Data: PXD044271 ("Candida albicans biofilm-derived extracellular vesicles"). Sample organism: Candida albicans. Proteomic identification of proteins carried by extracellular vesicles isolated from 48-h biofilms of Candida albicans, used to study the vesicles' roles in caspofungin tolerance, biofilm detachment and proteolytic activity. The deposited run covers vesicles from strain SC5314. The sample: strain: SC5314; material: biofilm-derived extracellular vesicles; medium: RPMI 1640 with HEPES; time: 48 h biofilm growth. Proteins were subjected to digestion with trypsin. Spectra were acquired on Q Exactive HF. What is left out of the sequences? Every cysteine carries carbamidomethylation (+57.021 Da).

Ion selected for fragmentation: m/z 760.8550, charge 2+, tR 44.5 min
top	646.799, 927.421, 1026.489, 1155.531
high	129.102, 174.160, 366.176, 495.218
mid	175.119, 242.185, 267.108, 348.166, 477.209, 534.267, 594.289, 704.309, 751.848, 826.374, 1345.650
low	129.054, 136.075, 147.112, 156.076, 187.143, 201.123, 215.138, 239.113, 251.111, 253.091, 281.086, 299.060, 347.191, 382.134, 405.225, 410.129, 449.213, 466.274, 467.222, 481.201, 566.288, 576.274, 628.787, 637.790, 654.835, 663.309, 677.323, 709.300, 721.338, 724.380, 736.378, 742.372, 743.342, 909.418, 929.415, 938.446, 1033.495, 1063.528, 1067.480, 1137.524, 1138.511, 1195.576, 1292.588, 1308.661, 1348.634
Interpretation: LDHEVTYEEVMR
Posterior probability: 99%
Not ruled out: none
Modified residues: none | Theoretical neutral mass: 1519.6977 Da | Precursor mass error: -1.5 ppm | Share of listed intensity explained: 69% | Cleavages seen: 10 of 11 | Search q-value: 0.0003 | Protein match: Csh1p (CSH1, Q59QH2) | Residues: 140-151 | Precursor neutral mass: 1519.695 Da
Marked peaks: y1 175.12; y3 405.23; y4 534.27; y5 663.31; y6 826.37; y7 927.42; y8 1026.49; y9 1155.53; y10 1292.59; y10++ 646.80; y11++ 704.31; b3 366.18; b4 495.22; b5 594.29; y7-H2O 909.42; y9-H2O 1137.52; y9-NH3 1138.51; y10-H2O++ 637.79; b4-H2O 477.21; b5-H2O 576.27; b6-H2O 677.32; a2 201.12; a4 467.22; a5 566.29; prec-H2O++ 751.85; HE-CO internal 239.11; DH internal 253.09; HE internal 267.11; DHE internal 382.13; DHEV internal 481.20; imm. Y 136.08